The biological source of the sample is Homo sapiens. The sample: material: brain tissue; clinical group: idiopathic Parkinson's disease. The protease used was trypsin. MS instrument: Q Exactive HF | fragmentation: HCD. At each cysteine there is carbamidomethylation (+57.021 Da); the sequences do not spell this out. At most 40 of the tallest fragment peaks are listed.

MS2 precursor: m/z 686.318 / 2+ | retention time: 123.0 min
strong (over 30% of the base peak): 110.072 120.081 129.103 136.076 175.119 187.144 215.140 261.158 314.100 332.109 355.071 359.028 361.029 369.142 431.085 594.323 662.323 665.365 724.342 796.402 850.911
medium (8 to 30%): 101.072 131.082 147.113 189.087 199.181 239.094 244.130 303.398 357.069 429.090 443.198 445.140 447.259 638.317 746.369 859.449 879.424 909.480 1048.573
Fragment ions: 147.113 y1+; 261.158 y2+; 447.259 y4+; 594.323 y5+; 665.365 y6+; 796.402 y7+; 909.480 y8+; 332.109 b3+; 129.103 y1-H2O+; 244.130 y2-NH3+; 314.100 b3-H2O+; 445.140 b4-H2O+; 189.087 a2+; 120.081 imm(F)
Top hit: ESDMIMAFSVNK
Chance of being right: 0.99
Modified residues: none
Monoisotopic mass: 1370.6210 Da
Intensity explained: 40%
Precursor neutral mass: 1370.621 Da
Order not shown by the fragments: E1-D3, S9-V10